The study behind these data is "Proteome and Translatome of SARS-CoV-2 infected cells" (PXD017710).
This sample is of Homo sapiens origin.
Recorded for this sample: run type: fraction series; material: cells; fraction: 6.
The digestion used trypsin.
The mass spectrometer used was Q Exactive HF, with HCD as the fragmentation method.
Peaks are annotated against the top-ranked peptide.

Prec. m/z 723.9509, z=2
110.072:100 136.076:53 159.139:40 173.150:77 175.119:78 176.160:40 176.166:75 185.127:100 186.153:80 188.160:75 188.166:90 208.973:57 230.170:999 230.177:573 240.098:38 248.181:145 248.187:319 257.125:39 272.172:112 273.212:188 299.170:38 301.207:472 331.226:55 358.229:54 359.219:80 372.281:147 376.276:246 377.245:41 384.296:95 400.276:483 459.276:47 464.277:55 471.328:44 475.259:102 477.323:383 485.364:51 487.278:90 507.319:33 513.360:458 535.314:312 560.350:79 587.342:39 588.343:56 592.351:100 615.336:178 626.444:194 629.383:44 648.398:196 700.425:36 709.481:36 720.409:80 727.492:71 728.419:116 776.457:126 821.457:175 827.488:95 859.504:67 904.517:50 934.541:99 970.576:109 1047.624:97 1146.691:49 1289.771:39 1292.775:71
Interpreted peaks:
376.276: y1 +K[+229.1629]
477.323: y2 +T
592.351: y3 +D
720.409: y4 +Q
821.457: y5 +T
934.541: y6 +L
1047.624: y7 +L
1146.691: y8 +V
301.207: b1 +[+229.1629]-A
400.276: b2 +V
513.360: b3 +L
626.444: b4 +L
727.492: b5 +T
970.576: b7 +QD
709.481: b5-H2O
273.212: a1
372.281: a2
485.364: a3
230.170: whole tag
Ranked matches:
#1 [+229.1629]-AVLLTQDTK[+229.1629] | very high
Modified residues: a TMT 6/10/11-plex tag on the N-terminus and a TMT 6/10/11-plex tag on K9
Elemental formula: C59[13C]8H117N13[15N]2O19
Precursor mass error: +0.9 ppm
Bond coverage: 8 of 8
Protein: tRNA (guanine(6)-N(2))-methyltransferase THUMP3 (THUMPD3, Q9BV44)
Position in protein: 441-449
Protein's organism: Homo sapiens
Neutral mass: 1445.887 Da
Order not fixed by the main ion series: none